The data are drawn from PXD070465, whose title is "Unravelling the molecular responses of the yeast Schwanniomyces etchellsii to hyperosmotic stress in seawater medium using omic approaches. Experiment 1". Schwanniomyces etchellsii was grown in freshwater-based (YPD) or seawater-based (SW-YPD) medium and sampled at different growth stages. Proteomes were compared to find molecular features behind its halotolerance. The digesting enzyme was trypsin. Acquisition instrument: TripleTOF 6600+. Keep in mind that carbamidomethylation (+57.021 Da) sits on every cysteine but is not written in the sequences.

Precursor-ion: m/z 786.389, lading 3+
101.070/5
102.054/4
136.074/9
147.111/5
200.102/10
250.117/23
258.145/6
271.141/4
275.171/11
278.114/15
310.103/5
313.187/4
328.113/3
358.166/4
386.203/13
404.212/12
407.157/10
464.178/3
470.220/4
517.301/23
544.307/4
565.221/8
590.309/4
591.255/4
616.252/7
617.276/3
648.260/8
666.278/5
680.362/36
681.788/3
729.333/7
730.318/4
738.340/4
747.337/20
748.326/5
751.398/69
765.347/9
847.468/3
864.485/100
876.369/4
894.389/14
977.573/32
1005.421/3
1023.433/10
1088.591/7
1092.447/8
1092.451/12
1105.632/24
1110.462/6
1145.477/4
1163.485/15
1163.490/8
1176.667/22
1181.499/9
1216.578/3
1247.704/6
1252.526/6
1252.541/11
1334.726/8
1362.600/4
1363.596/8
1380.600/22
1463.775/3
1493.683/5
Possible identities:
1. NYEGTTVEESAAQIIAYLEQK (prob. 99%)
Elemental formula: C103H161N25O38
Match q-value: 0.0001
Fragment assignments: y1 at 147.111 | y2 at 275.171 | y3 at 404.212 | y4 at 517.301 | y5 at 680.362 | y6 at 751.398 | y7 at 864.485 | y8 at 977.573 | y9 at 1105.632 | y10 at 1176.667 | y11 at 1247.704 | y12 at 1334.726 | y13 at 1463.775 | b2 at 278.114 | b3 at 407.157 | b4 at 464.178 | b5 at 565.221 | b6 at 666.278 | b7 at 765.347 | b8 at 894.389 | b9 at 1023.433 | b10 at 1110.462 | b11 at 1181.499 | b12 at 1252.526 | b13 at 1380.600 | b14 at 1493.683 | y2-NH3 at 258.145 | y3-H2O at 386.203 | y7-NH3 at 847.468 | y9-NH3 at 1088.591 | y9-H2O 2+ at 544.307 | b6-H2O at 648.260 | b7-H2O at 747.337 | b7-NH3 at 748.326 | b8-H2O at 876.369 | b9-H2O at 1005.421 | b10-H2O at 1092.447 | b11-H2O at 1163.485 | b13-H2O at 1362.600 | a2 at 250.117 | internal AQ at 200.102 | internal AAQ at 271.141 | internal AQI at 313.187 | imm. Q at 101.070 | imm. E at 102.054 | imm. Y at 136.074